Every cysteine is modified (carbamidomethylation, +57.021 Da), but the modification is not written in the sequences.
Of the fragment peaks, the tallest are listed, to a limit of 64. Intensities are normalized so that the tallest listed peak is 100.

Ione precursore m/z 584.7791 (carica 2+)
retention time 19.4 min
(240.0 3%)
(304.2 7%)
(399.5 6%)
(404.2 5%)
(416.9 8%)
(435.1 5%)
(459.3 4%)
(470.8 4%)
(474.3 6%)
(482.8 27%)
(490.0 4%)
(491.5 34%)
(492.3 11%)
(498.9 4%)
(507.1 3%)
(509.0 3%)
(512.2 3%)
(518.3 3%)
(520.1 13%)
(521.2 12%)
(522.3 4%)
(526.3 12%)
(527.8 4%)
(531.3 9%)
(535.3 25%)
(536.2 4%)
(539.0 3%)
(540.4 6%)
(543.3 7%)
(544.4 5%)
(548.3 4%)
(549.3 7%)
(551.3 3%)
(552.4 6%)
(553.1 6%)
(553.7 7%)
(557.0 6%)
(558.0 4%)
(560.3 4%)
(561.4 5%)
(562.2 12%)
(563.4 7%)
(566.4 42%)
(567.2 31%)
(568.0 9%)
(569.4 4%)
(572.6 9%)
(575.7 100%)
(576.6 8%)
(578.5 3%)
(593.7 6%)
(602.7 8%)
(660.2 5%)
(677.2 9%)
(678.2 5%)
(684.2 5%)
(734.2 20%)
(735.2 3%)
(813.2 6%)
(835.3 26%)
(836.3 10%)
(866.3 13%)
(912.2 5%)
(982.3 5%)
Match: VSM(ox)TGSVSAGEK (99%)
Modified residues: oxidation on M3 | Formula: C46H81N13O20S | Intensity explained: 42% | Bond coverage: 6 of 11 | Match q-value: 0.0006 | Peptide ends: one end was not made by the enzyme | Stretches of unproven order: S6-S8, A9-K12
Annotated peaks: 404.2: y4, 435.1: b4, 482.8: y10-H2O++, 491.5: y10++, 526.3: y11-H2O++, 535.3: y11++, 575.7: precursor-H2O++, 677.2: y7, 734.2: y8, 735.2: y8 iso1, 835.3: y9, 982.3: y10

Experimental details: The specimen is from Escherichia coli. Experimental condition: method: C18 nanoLC, Orbitrap Fusion Lumos, positive mode, DDA CID. The enzyme used for digestion was trypsin. The experiment used CID for fragmentation. MS2 resolution: low (0.5 m/z tolerance).